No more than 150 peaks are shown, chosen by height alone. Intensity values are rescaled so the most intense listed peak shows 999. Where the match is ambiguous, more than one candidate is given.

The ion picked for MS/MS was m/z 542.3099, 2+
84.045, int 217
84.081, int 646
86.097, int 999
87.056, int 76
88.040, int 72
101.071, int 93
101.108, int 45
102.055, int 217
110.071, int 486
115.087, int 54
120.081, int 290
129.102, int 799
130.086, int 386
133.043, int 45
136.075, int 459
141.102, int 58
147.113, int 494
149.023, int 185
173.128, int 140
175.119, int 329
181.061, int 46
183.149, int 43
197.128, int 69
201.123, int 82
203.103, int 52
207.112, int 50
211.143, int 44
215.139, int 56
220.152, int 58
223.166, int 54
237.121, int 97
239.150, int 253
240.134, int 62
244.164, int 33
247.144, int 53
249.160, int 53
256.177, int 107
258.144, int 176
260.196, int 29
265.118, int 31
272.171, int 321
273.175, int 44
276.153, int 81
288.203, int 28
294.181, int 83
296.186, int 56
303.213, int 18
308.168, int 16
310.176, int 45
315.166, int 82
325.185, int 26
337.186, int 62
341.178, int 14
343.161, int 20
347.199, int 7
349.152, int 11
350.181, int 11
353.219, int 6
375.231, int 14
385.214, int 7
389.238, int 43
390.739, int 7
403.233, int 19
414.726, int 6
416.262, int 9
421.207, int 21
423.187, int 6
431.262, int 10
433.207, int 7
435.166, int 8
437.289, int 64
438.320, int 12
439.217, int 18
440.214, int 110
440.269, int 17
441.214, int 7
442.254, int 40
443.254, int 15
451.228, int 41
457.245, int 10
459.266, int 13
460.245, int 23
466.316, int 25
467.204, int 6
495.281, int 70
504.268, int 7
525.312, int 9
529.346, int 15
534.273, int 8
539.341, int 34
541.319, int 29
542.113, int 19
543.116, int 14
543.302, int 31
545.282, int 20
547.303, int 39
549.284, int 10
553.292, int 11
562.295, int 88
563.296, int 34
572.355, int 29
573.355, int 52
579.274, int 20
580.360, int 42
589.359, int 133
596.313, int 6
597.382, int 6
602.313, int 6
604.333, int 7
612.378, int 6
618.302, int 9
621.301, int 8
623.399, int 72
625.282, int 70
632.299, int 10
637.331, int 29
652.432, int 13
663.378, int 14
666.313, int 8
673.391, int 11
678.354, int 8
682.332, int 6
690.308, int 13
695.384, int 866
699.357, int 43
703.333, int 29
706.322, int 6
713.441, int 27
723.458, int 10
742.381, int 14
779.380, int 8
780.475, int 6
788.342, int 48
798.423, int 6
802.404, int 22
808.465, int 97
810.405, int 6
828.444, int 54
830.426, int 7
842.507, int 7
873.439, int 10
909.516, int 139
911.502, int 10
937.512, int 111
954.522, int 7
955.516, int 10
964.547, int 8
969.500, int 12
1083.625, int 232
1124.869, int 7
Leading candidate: VRPLNDLEK, very high, 99%
Formula: C47H82N14O15 | Theoretical neutral mass: 1082.6084 Da | Error: -2.9 ppm | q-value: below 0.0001 | Protein: Kinesin heavy chain (A0A3Q0KBF8) | Taxon: Schistosoma mansoni | Order taken from the database: V1-R2, P3-L4
Identified fragments: 147.11: y1; 276.15: y2; 389.24: y3; 504.27: y4; 618.30: y5; 828.44: y7; 414.73: y7++; 256.18: b2; 466.32: b4; 580.36: b5; 695.38: b6; 808.47: b7; 937.51: b8; 129.10: y1-H2O; 130.09: y1-NH3; 258.14: y2-H2O; 239.15: b2-NH3; 678.35: b6-NH3; 460.25: b8-H2O++; 438.32: a4; 780.48: a7; 909.52: a8; 325.19: PLN internal; 343.16: LND internal; 440.21: PLND internal; 84.05: imm(E-H2O); 84.08: imm(K-NH3); 86.10: imm(L/I); 87.06: imm(N); 88.04: imm(D); 101.11: imm(K); 102.06: imm(E); 441.21: PLND internal M+1

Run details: The sample material stems from Schistosoma mansoni. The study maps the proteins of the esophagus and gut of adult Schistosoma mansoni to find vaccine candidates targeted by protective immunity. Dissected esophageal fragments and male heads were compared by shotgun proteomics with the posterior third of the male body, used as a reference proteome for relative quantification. Sample conditions: material: male posterior third (back end); time: adult, 45 days after mouse infection; sex: male. The proteins had been digested by trypsin.